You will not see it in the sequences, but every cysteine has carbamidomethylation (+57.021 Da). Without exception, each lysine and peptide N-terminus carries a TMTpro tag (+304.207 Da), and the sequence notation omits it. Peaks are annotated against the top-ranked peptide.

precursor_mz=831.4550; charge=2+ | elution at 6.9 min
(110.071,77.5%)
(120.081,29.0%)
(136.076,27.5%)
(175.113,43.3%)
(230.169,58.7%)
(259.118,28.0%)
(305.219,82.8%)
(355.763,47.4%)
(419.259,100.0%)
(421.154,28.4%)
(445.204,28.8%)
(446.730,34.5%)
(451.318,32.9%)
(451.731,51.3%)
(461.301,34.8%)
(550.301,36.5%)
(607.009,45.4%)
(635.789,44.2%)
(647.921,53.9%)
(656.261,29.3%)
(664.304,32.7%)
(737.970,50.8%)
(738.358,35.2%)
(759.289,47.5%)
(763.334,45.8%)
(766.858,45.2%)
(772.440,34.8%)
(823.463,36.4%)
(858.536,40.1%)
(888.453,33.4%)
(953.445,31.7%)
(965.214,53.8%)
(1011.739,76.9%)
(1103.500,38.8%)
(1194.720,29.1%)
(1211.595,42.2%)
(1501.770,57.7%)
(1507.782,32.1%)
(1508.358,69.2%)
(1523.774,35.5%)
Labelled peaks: 419.259 b1, 451.318 y1, 550.301 b2, 738.358 b4, 1211.595 b8
Sequence: NMMGTMIQK - leaning, 70%; or something unlisted - doubtful, 30%

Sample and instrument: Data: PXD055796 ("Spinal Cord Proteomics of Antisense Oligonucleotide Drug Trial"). Sample species: Homo sapiens. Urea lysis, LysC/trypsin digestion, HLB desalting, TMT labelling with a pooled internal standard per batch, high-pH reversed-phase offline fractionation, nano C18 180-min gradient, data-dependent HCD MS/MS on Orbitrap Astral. The digestion used trypsin. Tandem mass spectra were obtained on Orbitrap Astral by means of HCD fragmentation.